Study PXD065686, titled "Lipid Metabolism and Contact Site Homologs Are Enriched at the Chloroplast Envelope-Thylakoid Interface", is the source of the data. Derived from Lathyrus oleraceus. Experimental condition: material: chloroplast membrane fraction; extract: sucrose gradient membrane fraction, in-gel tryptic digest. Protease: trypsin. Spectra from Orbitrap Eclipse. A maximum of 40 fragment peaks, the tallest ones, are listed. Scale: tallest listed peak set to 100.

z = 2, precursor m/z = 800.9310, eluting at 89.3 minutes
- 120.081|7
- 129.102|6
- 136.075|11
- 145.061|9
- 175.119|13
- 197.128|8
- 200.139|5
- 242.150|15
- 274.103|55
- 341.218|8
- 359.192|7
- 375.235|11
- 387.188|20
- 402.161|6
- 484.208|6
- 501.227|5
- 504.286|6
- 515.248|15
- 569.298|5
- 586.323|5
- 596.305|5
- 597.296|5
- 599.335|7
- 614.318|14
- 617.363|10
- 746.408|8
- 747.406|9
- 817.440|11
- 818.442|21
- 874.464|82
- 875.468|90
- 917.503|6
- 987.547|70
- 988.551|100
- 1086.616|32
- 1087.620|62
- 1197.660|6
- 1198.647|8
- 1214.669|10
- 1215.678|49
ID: SGEIQVLGAEIESIR - 99%
Mods: none
Chemical formula: C68H117N19O25
Precursor mass error: +0.4 ppm
Protein match: indole-3-pyruvate monooxygenase (KIW84_031067, A0A9D5AZU3)
Location: 290-304
Protein's organism: Pisum sativum
Neutral mass: 1599.847 Da
Order taken from the database: S1-G2, I11-E12, S13-I14
Annotation:
  875.468 y8 isotope
  874.464 y8
  987.547 y9
  274.103 b3
  1086.616 y10
  387.188 b4
  242.150 IQ internal
  515.248 b5
  614.318 b6
  175.119 y1
  817.440 y7
  375.235 y3
  617.363 y5
  1214.669 y11
  145.061 b2
  341.218 IQV internal
  746.408 y6
  359.192 a4
  586.323 a6
  596.305 b6-H2O